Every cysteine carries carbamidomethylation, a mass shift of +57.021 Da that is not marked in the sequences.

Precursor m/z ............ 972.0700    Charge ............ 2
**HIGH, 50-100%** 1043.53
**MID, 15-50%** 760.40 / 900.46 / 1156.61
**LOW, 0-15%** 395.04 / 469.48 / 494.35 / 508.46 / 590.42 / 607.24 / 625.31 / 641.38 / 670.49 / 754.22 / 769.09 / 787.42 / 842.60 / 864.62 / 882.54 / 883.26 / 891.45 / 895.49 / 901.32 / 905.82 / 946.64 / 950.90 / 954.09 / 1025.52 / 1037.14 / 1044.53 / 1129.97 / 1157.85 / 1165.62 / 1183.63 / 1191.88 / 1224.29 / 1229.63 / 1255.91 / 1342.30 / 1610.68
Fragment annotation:
m/z 1043.53: y11
m/z 1156.61: y12
m/z 900.46: b8
m/z 760.40: y8
m/z 787.42: b7
m/z 1044.53: y11 isotope
m/z 882.54: b8-H2O
m/z 1183.63: b11
m/z 1165.62: b11-H2O
m/z 590.42: y6
m/z 901.32: b8 isotope
m/z 1025.52: y11-H2O
m/z 670.49: b6-H2O
Peptide matches: {"LLVFQSVLPSVGIGSLSAR": "fairly confident"}
PTMs: none | Monoisotopic mass: 1942.1251 Da | Precursor error: +0.2 ppm | Cleavages seen: 4 of 18 | Measured neutral mass: 1942.125 Da

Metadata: Sample origin: Oryza sativa. Sample details: material: undifferentiated cultured cells; extract: tryptic digest. Digestion of the proteins employed trypsin. Spectra from LTQ Orbitrap. Fragment m/z values are accurate only to about 0.5.